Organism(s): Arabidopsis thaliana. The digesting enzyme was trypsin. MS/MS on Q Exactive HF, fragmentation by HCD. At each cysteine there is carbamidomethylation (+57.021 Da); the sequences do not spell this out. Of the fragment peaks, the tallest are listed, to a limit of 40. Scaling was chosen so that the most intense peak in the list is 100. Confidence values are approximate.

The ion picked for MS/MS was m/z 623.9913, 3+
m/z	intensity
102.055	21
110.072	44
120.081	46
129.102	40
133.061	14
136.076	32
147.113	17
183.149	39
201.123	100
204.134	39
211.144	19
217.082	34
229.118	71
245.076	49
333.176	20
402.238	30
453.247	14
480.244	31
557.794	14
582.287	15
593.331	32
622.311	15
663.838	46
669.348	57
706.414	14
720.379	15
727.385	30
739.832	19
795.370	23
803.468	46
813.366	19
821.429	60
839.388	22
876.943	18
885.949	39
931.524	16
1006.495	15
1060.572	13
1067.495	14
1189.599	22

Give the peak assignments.
- y1, 147.11
- y2, 204.13
- y3, 333.18
- y4, 480.24
- y5, 593.33
- y6, 706.41
- y7, 803.47
- y7++, 402.24
- y9, 931.52
- y10, 1060.57
- y11, 1189.60
- y12++, 663.84
- y13++, 720.38
- y15++, 821.43
- y16++, 885.95
- b2, 229.12
- b10, 1067.50
- y1-H2O, 129.10
- y16-H2O++, 876.94
- a2, 201.12
- internal PL-CO, 183.15
- internal PL, 211.14
- internal TTIH, 453.25
- immonium E, 102.06
- immonium H, 110.07
- immonium F, 120.08

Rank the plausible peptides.
1) VETTIHEEGAPLLFEGK (99%)

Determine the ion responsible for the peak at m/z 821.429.
m/z 821.429 is identified as y15++, representing the last 15 residues (TTIHEEGAPLLFEGK), charge 2+.

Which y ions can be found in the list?
y1, y2, y3, y4, y5, y6, y7, y9, y10, y11, y12, y13, y15 and y16.

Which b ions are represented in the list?
b2 and b10.

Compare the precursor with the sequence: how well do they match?
From the calculated m/z, 623.9913, an error of 0.0 ppm follows.